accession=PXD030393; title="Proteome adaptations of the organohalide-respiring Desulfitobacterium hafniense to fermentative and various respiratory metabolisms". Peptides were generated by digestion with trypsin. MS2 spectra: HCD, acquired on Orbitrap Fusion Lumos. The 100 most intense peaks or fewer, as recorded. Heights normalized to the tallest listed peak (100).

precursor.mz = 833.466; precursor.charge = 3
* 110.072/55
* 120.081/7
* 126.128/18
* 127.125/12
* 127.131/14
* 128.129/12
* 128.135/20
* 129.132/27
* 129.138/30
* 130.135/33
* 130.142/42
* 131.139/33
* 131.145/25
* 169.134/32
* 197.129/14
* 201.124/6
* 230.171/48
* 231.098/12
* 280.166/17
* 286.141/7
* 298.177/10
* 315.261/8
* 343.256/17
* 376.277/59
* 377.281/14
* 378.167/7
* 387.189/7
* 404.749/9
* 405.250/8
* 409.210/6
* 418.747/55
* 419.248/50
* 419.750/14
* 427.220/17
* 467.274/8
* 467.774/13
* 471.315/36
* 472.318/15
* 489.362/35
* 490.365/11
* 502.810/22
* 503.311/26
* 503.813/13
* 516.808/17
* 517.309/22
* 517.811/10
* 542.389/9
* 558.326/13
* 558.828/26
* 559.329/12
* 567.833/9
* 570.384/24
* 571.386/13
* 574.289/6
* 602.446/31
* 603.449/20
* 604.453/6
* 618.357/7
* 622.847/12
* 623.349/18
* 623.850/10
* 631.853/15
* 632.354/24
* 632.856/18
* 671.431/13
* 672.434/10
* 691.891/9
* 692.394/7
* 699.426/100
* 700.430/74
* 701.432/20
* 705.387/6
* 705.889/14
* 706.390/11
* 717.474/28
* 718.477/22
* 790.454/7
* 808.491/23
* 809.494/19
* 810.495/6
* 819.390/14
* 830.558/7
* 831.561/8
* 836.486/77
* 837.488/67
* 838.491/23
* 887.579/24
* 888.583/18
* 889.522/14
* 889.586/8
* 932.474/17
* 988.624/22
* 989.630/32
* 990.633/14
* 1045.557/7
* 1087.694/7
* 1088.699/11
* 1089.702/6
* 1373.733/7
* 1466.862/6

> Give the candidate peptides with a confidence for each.
  [TMT6plex]-SLGC[Carbamidomethyl]DGIISVAAHVVGDEIK[TMT6plex] - 0.98

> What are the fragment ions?
- 376.277: y1
- 489.362: y2
- 790.454: y5
- 889.522: y6
- 819.390: b6
- 932.474: b7
- 1045.557: b8
- 1373.733: b12
- 110.072: imm(H)
- 230.171: whole tag
- 126.128: reporter ion
- 127.125: reporter ion
- 127.131: reporter ion
- 128.129: reporter ion
- 128.135: reporter ion
- 129.132: reporter ion
- 129.138: reporter ion
- 130.135: reporter ion
- 130.142: reporter ion
- 131.139: reporter ion
- 131.145: reporter ion
- 377.281: y1 M+1
- 490.365: y2 M+1

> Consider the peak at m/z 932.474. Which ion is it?
m/z 932.474 is due to b7, that is, the first 7 residues (SLGCDGI), charge 1+.